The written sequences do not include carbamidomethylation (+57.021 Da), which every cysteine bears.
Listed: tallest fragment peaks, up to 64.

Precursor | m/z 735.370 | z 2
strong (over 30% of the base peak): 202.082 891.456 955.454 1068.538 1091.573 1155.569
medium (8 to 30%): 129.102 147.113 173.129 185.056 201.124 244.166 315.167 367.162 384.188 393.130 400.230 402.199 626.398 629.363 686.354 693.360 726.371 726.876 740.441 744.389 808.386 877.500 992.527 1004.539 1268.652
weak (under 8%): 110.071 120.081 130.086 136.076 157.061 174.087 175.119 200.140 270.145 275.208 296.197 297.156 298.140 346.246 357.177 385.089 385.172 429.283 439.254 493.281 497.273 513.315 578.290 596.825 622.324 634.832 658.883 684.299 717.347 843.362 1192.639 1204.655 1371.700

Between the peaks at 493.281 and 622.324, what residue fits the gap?
Gap: 129.043 | Match: glutamate (E) | Residue mass: 129.043

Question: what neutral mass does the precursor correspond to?
With 1.00728 as the proton mass, (m/z − 1.00728) × 2 = 1468.725 Da.

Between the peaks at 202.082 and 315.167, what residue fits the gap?
Spacing 113.085 -> leucine or isoleucine (L/I), residue mass 113.084.

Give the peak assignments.
147.113 = y1, 275.208 = y2, 346.246 = y3, 493.281 = y4, 622.324 = y5, 693.360 = y6, 808.386 = y7, 955.454 = y8, 1068.538 = y9, 1155.569 = y10, 578.290 = y10^2, 1268.652 = y11, 634.832 = y11^2, 202.082 = b2, 315.167 = b3, 402.199 = b4, 129.102 = y1-H2O, 130.086 = y1-NH3, 429.283 = y4-CH4SO, 629.363 = y6-CH4SO, 744.389 = y7-CH4SO, 891.456 = y8-CH4SO, 1004.539 = y9-CH4SO, 1091.573 = y10-CH4SO, 1204.655 = y11-CH4SO, 185.056 = b2-NH3, 297.156 = b3-H2O, 298.140 = b3-NH3, 384.188 = b4-H2O, 385.172 = b4-NH3, 497.273 = b5-H2O, 174.087 = a2, 726.371 = prec-H2O^2, 173.129 = int(LS-CO), 200.140 = int(AK), 201.124 = int(LS), 120.081 = imm F, 726.876 = prec-H2O^2 isotope

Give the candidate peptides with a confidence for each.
{"SNLSLFDAEM(ox)AKK": "confident, 99%"}

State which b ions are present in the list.
b2, b3 and b4.

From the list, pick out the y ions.
y1, y2, y3, y4, y5, y6, y7, y8, y9, y10 and y11.

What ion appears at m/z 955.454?
The ion y8 accounts for m/z 955.454: the last 8 residues (FDAEMAKK), charge 1+.